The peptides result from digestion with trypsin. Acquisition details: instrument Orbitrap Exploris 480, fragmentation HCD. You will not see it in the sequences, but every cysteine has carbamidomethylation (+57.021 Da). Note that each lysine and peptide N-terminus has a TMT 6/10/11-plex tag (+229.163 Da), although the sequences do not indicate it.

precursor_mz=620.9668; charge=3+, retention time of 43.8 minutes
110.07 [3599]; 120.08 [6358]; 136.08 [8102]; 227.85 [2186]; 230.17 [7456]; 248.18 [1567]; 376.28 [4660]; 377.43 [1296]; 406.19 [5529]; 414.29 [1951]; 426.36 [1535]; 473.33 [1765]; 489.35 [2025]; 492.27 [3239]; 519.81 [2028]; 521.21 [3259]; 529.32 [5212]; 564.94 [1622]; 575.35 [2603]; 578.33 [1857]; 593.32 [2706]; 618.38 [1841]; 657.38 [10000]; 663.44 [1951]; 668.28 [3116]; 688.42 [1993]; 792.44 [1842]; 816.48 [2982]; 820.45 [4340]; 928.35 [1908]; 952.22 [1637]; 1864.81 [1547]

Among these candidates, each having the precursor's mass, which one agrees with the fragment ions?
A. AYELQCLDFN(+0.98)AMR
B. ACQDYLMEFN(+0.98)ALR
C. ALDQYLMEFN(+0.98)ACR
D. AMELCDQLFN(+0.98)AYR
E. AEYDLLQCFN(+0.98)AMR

C, which is ALDQYLMEFN(+0.98)ACR.

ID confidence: 0.99
Marked peaks:
ion	m/z
y3	406.19
y4	521.21
y5	668.28
y7	928.35
b2	414.29
b3	529.32
b4	657.38
b5	820.45
a5	792.44
Imm-F	120.08
Imm-Y	136.08
whole tag	230.17